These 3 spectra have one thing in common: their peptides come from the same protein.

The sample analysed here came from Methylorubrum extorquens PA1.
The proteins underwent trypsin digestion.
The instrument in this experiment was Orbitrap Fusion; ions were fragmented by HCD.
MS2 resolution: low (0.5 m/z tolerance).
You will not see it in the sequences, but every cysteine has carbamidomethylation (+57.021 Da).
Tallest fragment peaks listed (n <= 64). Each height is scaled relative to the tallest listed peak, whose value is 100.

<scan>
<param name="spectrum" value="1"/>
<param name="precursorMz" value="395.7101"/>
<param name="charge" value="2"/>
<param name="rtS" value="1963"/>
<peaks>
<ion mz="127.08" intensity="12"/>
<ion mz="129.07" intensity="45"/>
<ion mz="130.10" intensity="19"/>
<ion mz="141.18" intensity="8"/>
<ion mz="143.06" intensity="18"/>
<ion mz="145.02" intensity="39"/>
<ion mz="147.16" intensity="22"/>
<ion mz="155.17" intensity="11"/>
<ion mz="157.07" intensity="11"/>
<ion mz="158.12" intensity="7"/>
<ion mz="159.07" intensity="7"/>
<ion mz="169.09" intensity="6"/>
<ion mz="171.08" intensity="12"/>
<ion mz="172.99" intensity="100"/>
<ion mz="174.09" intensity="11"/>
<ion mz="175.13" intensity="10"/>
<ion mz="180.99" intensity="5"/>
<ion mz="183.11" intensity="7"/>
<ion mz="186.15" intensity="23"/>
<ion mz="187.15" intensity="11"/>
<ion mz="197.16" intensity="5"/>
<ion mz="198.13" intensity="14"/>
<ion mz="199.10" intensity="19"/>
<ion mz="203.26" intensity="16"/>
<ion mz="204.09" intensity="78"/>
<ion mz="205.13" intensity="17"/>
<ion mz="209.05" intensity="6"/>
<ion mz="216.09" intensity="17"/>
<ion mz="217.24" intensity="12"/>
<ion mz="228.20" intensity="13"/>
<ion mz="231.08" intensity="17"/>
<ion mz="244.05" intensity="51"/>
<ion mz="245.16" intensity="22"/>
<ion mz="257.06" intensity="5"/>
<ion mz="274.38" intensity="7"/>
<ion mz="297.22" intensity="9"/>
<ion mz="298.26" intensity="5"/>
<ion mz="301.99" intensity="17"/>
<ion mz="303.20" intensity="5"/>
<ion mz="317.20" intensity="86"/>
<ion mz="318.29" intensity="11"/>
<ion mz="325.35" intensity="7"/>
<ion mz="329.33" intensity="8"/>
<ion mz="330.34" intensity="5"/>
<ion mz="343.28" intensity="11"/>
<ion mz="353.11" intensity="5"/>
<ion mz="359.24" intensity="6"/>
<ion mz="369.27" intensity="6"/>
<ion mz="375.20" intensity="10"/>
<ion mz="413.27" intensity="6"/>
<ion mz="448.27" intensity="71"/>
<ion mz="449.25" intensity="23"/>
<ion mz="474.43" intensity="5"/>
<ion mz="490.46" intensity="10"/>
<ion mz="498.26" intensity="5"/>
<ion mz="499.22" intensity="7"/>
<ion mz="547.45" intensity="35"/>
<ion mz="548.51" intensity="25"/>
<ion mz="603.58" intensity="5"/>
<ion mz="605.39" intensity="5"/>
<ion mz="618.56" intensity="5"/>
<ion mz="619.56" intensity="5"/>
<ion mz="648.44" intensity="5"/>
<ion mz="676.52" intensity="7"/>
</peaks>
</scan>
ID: DGAVMLGK (very high, 99%)
Matched peaks:
* 147.16 = y1
* 204.09 = y2
* 317.20 = y3
* 448.27 = y4
* 547.45 = y5
* 172.99 = b2
* 244.05 = b3
* 343.28 = b4
* 129.07 = y1-H2O
* 186.15 = y2-H2O
* 145.02 = a2
* 216.09 = a3
* 449.25 = y4 13C

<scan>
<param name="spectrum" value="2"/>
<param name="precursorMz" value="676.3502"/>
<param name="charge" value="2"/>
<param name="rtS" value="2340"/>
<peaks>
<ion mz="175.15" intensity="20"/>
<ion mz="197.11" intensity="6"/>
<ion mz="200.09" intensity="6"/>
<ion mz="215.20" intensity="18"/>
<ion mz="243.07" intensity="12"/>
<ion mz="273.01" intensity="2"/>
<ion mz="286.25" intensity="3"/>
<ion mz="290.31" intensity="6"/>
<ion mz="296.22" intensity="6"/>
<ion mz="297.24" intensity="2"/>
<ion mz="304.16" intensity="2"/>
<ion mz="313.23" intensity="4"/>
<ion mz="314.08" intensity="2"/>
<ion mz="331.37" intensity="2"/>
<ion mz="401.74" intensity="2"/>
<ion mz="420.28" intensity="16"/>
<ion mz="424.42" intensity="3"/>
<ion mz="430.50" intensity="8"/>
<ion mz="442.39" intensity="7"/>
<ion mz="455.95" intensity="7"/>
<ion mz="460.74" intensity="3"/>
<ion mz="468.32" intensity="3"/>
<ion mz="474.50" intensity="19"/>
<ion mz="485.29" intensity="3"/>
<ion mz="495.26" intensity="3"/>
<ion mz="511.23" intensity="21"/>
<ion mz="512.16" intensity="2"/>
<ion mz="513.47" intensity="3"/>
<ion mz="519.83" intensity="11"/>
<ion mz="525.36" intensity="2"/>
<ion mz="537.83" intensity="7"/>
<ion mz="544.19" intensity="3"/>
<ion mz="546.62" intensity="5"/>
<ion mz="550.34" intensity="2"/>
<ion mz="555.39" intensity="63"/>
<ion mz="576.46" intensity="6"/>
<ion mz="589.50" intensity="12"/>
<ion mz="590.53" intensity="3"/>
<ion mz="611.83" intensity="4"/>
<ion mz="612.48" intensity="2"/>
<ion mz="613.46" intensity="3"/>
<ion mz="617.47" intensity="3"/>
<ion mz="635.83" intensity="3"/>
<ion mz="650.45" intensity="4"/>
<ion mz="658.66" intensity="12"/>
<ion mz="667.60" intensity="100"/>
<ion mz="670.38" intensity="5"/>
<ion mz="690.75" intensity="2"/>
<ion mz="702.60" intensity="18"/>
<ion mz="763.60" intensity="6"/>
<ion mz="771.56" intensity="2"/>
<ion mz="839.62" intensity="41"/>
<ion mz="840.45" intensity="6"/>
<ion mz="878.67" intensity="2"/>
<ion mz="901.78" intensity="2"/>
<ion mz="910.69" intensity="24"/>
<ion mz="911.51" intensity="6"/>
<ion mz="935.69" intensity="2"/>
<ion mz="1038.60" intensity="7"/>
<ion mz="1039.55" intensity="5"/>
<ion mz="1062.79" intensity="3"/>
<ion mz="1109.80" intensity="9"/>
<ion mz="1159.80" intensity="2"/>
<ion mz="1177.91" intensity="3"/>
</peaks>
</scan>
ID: EIAQAHLDAIDR (very high, 99%)
Matched peaks:
* 175.15 = y1
* 290.31 = y2
* 474.50 = y4
* 589.50 = y5
* 702.60 = y6
* 839.62 = y7
* 420.28 = y7++
* 910.69 = y8
* 455.95 = y8++
* 519.83 = y9++
* 1109.80 = y10
* 555.39 = y10++
* 442.39 = b4
* 513.47 = b5
* 650.45 = b6
* 763.60 = b7
* 878.67 = b8
* 1062.79 = b10
* 511.23 = y9-H2O++
* 424.42 = b4-H2O
* 1159.80 = b11-H2O
* 215.20 = a2
* 286.25 = a3
* 667.60 = prec-H2O++
* 590.53 = y5 13C
* 840.45 = y7 13C
* 911.51 = y8 13C

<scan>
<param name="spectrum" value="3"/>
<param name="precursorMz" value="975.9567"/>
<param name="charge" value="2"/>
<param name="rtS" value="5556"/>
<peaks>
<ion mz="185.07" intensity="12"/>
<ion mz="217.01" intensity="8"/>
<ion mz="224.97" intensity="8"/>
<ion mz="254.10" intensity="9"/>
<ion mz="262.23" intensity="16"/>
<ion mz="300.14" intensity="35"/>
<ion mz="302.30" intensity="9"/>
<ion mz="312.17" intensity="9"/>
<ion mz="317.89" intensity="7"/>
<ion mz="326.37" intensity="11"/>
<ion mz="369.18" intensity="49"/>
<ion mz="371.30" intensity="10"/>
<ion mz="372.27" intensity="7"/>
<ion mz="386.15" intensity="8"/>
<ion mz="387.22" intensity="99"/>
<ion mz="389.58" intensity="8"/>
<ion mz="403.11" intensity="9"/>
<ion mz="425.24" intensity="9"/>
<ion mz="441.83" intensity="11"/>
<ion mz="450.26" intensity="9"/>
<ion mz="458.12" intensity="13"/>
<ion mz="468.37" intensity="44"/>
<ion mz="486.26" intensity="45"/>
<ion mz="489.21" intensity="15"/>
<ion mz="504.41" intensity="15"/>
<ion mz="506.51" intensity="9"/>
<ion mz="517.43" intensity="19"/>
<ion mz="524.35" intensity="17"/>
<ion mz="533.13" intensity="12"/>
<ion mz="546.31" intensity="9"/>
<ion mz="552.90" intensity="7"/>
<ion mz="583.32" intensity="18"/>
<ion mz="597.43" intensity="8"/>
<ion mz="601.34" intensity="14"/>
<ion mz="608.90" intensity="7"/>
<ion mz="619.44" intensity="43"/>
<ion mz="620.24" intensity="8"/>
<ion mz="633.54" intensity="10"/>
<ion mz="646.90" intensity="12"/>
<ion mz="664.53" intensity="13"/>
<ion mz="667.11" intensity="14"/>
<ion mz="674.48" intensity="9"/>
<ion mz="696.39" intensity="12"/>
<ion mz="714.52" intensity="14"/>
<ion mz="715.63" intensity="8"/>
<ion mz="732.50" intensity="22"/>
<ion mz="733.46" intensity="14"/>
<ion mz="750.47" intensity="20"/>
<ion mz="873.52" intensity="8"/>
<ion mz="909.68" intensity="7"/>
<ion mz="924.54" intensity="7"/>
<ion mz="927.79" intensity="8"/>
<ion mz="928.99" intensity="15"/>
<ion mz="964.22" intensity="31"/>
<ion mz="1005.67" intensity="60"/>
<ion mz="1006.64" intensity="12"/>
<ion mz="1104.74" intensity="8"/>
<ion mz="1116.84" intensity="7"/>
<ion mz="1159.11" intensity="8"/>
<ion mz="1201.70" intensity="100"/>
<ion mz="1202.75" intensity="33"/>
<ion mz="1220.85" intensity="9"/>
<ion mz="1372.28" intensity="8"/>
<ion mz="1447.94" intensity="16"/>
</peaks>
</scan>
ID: DTTSVDMPVPDFEAAISR (very high, 99%)
Matched peaks:
* 262.23 = y2
* 517.43 = y5
* 1005.67 = y9
* 1104.74 = y10
* 552.90 = y10++
* 1201.70 = y11
* 667.11 = y12++
* 1447.94 = y13
* 504.41 = b5
* 619.44 = b6
* 750.47 = b7
* 909.68 = y17-H2O++
* 300.14 = b3-H2O
* 387.22 = b4-H2O
* 486.26 = b5-H2O
* 732.50 = b7-H2O
* 601.34 = b6-H2O or y11++
* 620.24 = b6 13C
* 1006.64 = y9 13C
* 1202.75 = y11 13C

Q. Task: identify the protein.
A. Glutamyl-tRNA(Gln) amidotransferase subunit A (gatA, A9W748).

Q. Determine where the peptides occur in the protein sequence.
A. EIAQAHLDAIDR (25-36), DGAVMLGK (113-120), DTTSVDMPVPDFEAAISR (241-258).

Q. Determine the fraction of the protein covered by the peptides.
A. Coverage 8% (38/493 residues).